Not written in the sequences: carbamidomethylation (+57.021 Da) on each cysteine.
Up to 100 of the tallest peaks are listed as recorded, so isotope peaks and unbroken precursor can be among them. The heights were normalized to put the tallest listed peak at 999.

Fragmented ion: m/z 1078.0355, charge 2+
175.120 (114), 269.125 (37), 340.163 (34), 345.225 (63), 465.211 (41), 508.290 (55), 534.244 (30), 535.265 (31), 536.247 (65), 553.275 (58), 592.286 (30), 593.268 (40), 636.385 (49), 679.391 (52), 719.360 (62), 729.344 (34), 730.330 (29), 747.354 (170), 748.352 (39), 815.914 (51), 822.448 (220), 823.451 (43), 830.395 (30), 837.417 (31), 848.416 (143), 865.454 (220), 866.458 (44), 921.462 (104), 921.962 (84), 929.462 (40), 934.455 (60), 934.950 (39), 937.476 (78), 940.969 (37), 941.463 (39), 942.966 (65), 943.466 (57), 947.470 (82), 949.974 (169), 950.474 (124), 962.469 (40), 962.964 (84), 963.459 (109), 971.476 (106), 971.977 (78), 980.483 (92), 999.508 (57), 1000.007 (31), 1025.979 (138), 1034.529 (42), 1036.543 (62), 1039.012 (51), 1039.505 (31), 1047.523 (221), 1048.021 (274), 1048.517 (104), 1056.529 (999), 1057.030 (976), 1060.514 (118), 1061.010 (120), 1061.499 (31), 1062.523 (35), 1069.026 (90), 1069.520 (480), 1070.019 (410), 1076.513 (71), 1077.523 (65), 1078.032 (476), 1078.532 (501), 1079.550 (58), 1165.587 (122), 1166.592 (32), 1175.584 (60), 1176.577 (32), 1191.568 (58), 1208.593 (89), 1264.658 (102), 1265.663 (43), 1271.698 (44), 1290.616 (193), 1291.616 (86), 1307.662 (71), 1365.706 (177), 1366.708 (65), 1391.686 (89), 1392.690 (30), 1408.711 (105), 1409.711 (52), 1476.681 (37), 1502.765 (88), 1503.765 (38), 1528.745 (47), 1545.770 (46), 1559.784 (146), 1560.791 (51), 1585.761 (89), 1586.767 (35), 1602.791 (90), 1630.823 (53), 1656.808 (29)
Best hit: GGVGPNAGHTVEVDGEK(+43.01)YGIR (strong, 90%)
Modified residues: carbamylation on K17 | Mass error: +5.1 ppm | Matched intensity: 49% | Protein: Adenylosuccinate synthetase (purA, Q6LXC0) | Position in protein: 35-55 | Organism: Methanococcus maripaludis | Precursor neutral mass: 2154.056 Da | Order taken from the database: G1-V3, P5-N6, E12-V13, G15-E16, G19-I20
What each peak is: y1 at 175.120 | internal GPN at 269.125 | internal GPNA at 340.163 | y3 at 345.225 | b6-NH3 at 465.211 | y4 at 508.290 | b7-H2O at 535.265 | b7-NH3 at 536.247 | b7 at 553.275 | b8-H2O at 592.286 | b8-NH3 at 593.268 | y5 at 679.391 | a9 at 719.360 | b9-H2O at 729.344 | b9-NH3 at 730.330 | b9 at 747.354 | b9 M+1 at 748.352 | b10-H2O at 830.395 | y15^2 at 837.417 | y7 at 865.454 | y7 M+1 at 866.458 | b11-H2O at 929.462 | y17-NH3^2 at 934.455 | y17-NH3^2 M+1 at 934.950 | y17^2 at 942.966 | y17^2 M+1 at 943.466 | b11 at 947.470 | y8-H2O at 962.469 | y18-NH3^2 at 962.964 | y8-NH3 at 963.459 | y18^2 at 971.476 | y18^2 M+1 at 971.977 | y8 at 980.483 | y9-NH3 at 1062.523 | precursor-H2O^2 at 1069.026 | precursor-NH3^2 at 1069.520 | precursor-NH3^2 M+1 at 1070.019 | precursor^2 at 1078.032 | precursor^2 M+1 at 1078.532 | b13 at 1175.584 | y10-NH3 at 1191.568 | y10 at 1208.593 | b14 at 1290.616 | b14 M+1 at 1291.616 | y11 at 1307.662 | y12-NH3 at 1391.686 | y12-NH3 M+1 at 1392.690 | y12 at 1408.711 | y12 M+1 at 1409.711 | b16 at 1476.681 | y13-NH3 at 1528.745 | y13 at 1545.770 | y14-NH3 at 1585.761 | y14-NH3 M+1 at 1586.767 | y14 at 1602.791 | y15-NH3 at 1656.808

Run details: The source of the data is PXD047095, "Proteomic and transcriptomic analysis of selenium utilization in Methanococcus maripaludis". The sample was obtained from Methanococcus maripaludis. Sample details: strain: JJ (DSM 2067); genome: CP026606; material: cells; medium: McSe medium. Digest: trypsin. Fragmentation by HCD; spectra measured on Q Exactive.